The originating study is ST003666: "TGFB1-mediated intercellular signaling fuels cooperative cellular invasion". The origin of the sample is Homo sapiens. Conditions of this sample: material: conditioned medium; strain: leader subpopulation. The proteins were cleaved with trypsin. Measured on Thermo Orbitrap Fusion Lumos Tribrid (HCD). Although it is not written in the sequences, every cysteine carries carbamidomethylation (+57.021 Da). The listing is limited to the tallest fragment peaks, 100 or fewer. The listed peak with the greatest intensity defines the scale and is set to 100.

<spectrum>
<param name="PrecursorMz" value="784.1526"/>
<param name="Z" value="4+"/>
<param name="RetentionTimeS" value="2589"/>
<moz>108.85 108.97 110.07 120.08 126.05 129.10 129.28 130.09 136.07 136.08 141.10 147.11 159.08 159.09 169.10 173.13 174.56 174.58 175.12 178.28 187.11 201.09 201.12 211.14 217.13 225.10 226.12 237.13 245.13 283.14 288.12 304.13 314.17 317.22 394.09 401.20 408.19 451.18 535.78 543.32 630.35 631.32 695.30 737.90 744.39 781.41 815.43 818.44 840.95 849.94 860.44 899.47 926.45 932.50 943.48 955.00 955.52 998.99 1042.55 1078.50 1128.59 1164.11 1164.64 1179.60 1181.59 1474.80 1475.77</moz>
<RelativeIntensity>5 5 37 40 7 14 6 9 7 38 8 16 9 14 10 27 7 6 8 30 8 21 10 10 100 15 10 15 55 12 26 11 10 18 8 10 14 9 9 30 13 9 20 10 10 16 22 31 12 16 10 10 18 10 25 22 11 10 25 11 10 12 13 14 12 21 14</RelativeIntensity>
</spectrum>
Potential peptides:
  PFYSAEIAESIQVHSPVVHVQANSPEGLK (0.99)
Modifications: none
Formula: C141H217N37O44
Matched intensity: 70%
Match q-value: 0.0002
Species: Homo sapiens
Precursor neutral mass: 3132.581 Da
Stretches of unproven order: P1-F2, S4-E6, I7-Q12, P16-V18, P25-E26, G27-L28
Peak annotations: 217.13 = a2+ | 245.13 = b2+ | 120.08 = imm. F | 136.08 = imm. Y | 110.07 = imm. H | 543.32 = y5+ | 173.13 = int. SI-CO | 288.12 = int. SAE | 1042.55 = y10+ | 943.48 = y9+ | 815.43 = y8+ | 955.00 = y18-NH3++ | 1474.80 = y14+ | 201.09 = int. AE | 695.30 = b6+ | 926.45 = y9-NH3+ | 317.22 = y3+ | 849.94 = y16++ | 147.11 = y1+ | 781.41 = y15++ | 237.13 = int. VH | 225.10 = int. HS | 1179.60 = y11+ | 408.19 = b3+ | 129.10 = y1-H2O+ | 630.35 = y6+ | 840.95 = y16-H2O++ | 737.90 = y14++ | 314.17 = int. AEI | 899.47 = y17++ | 201.12 = int. SI | 401.20 = int. SAEI | 744.39 = y7+ | 130.09 = y1-NH3+ | 159.08 = int. SA | 451.18 = int. YSAE